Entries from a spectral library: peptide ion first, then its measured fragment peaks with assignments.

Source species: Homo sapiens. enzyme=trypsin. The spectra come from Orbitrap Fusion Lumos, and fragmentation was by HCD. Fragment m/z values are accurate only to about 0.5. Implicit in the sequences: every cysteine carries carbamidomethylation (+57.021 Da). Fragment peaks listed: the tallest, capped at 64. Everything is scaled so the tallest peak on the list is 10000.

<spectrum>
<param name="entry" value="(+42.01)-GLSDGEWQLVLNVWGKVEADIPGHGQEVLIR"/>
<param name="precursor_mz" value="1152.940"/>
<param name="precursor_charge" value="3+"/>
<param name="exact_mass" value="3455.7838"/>
<masses>262.17 300.05 316.18 345.08 371.14 389.12 472.19 473.45 476.39 500.38 553.32 601.26 708.38 767.63 786.42 787.37 814.46 815.42 909.90 915.57 951.61 978.66 991.65 1002.38 1003.24 1009.54 1028.51 1029.58 1038.99 1105.68 1106.71 1108.68 1109.60 1110.44 1113.32 1134.83 1135.63 1144.86 1148.20 1149.23 1162.61 1166.01 1166.70 1189.62 1206.33 1215.31 1216.00 1217.22 1218.86 1219.81 1251.38 1272.54 1320.03 1327.84 1336.35 1337.67 1404.76 1410.78 1429.05 1430.19 1475.75 1534.86 1580.09 1603.79</masses>
<heights>883 1830 903 881 969 1766 2078 1377 948 949 2666 3240 1229 1087 1482 1567 1647 1405 1803 1362 1458 933 881 1270 1340 1615 2527 1798 1127 10000 5352 907 924 1283 855 840 862 1019 967 892 1074 3015 1158 868 1191 1122 1615 1182 2642 1346 1062 2571 1064 1364 2910 947 850 940 974 1549 1080 994 1055 1335</heights>
<ann>"" "b3" "" "" "" "" "b5" "" "y8++" "y4" "y10++" "b6" "" "y14++" "" "b7" "y7" "" "" "b8" "y8" "" "" "" "" "" "b9" "b9 isotope" "" "y10" "y10 isotope" "" "" "" "" "" "" "" "" "" "" "y21++" "" "" "y22-H2O++" "y22++" "" "" "y11" "y11 isotope" "" "" "" "" "" "b12-NH3" "y13" "" "y25++" "" "" "" "" ""</ann>
</spectrum>
Conf.: 99%

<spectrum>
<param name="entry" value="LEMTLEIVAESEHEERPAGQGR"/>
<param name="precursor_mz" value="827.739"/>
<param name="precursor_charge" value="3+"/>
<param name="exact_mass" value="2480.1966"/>
<masses>175.16 185.11 187.12 199.07 215.19 216.15 227.16 233.21 243.21 244.14 245.13 288.17 327.26 328.19 344.23 356.20 429.32 439.31 447.21 457.26 475.26 560.39 568.73 570.33 585.28 586.32 611.30 633.64 676.75 677.50 699.32 717.43 741.46 746.96 768.54 776.84 777.53 782.31 783.91 805.47 809.51 810.42 817.91 819.12 822.07 870.46 874.11 874.95 883.17 884.02 895.31 938.89 939.67 947.68 948.51 1003.95 1004.63 1045.92 1054.80 1055.61 1111.25 1120.34 1121.26 1185.03</masses>
<heights>1271 874 708 687 4337 801 676 938 6538 1047 1025 630 629 812 1867 708 797 856 698 2486 1410 893 1395 912 1186 948 633 669 2061 1225 1117 1087 2027 603 665 4203 3323 690 632 620 889 799 1021 1195 720 1037 746 662 7491 1795 684 1505 927 10000 2696 3257 4175 922 6392 1394 948 7443 1156 1377</heights>
<ann>"y1" "" "" "" "a2" "" "" "" "b2" "" "" "" "" "" "" "b3-H2O" "" "" "a4" "b4-H2O" "b4" "a5" "y10++" "b5-H2O" "y6" "" "" "" "y12++" "" "b6-H2O" "b6" "y7" "" "" "y14++" "" "" "" "" "" "" "" "" "precursor-H2O+++" "y8" "y16-H2O++" "" "y16++" "" "" "" "" "y17++" "" "y18++" "" "" "y19++" "" "y20-H2O++" "y20++" "" "y21++"</ann>
</spectrum>
Conf.: 99%

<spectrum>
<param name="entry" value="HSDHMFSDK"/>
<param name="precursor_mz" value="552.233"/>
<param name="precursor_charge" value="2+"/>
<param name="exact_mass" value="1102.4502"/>
<masses>110.07 129.19 130.09 147.12 175.18 197.10 201.12 218.11 223.15 225.18 262.22 275.39 322.30 340.17 349.22 359.16 373.04 384.16 422.97 431.49 451.90 471.23 478.16 479.31 486.51 487.53 488.34 495.08 496.17 510.27 516.48 524.33 534.20 534.93 543.41 544.20 546.78 560.32 608.27 618.36 627.37 629.23 720.47 745.41 746.50 758.56 764.41 861.44 862.40 879.45 887.41 903.50 904.56 905.55 956.64 957.39 958.52 966.50 967.49 974.63 975.55 976.52 989.47 990.56</masses>
<heights>5066 6971 2361 4007 1411 668 945 1119 796 1594 1572 677 695 771 1100 815 1389 715 792 778 672 703 695 1446 665 1728 866 658 2009 783 731 961 1690 919 10000 1476 861 684 681 1255 768 696 750 2133 1811 799 1288 975 735 1271 2204 1027 858 626 740 1716 1346 2405 925 2827 2620 1577 693 713</heights>
<ann>"" "y1-H2O" "" "y1" "" "a2" "" "" "" "b2" "y2" "" "b3-H2O" "b3" "y3" "" "" "" "" "" "" "" "" "y4-NH3 or b8++" "" "" "" "" "y4" "" "" "" "" "" "precursor-H2O++" "" "" "" "b5" "" "y5" "" "" "" "" "" "y6" "y7-H2O" "" "y7" "" "" "" "" "" "b8" "b8 isotope" "y8" "y8 isotope" "" "" "" "" ""</ann>
</spectrum>
Conf.: 99%